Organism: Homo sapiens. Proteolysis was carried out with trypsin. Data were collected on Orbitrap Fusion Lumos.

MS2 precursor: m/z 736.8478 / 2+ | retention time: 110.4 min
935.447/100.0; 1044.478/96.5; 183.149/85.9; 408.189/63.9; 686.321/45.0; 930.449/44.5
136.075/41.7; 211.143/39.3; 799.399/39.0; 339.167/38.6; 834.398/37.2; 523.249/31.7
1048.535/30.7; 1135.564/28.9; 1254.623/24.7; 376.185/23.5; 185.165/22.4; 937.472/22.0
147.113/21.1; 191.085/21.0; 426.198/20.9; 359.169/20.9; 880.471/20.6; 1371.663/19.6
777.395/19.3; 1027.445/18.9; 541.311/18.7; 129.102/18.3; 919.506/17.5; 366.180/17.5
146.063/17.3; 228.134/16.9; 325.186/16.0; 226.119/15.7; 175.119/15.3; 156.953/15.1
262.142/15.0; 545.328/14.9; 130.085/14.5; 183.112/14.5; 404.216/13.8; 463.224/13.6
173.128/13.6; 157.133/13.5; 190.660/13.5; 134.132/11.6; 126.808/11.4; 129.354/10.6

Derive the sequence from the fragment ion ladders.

The precursor is at m/z 736.8478, its charge is 2+, and its neutral mass is 1471.681 Da.

y ladder, starting at 19.018 for water plus a proton, read from the C-terminus:
y1 147.113: +128.095 = K
y2 262.142: +115.029 = D
y3 376.185: +114.043 = N
y4 523.249: +147.064 = F
y5 686.321: +163.072 = Y
y6 799.399: +113.078 = L/I
y7 930.449: +131.050 = M
y8 1044.478: +114.029 = N
y10 1254.623: +210.145 = a gap that could be L/I + P
From the final y ion to the full peptide (MH+): 218.07 = a gap that could be A + M(+15.99), or M + S

The steps fix [218.07 Da][210.145 Da]NMLYFNDK, where a mass stands for residues that they leave open. Each L may be isoleucine.

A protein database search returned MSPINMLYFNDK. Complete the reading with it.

218.07: MS, 218.073 by calculation
210.145: PI, 210.137 by calculation
The peptide's calculated mass is 1471.684 Da.

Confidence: very strong, 99%
Matched peaks: y1 +K (147.113) | y2 +D (262.142) | y3 +N (376.185) | y4 +F (523.249) | y5 +Y (686.321) | y6 +L (799.399) | y7 +M (930.449) | y8 +N (1044.478) | y10 +PI (1254.623) | y1-H2O (129.102) | y1-NH3 (130.085) | y8-NH3 (1027.445) | a2 (191.085) | PIN internal (325.186) | Imm-Y (136.075)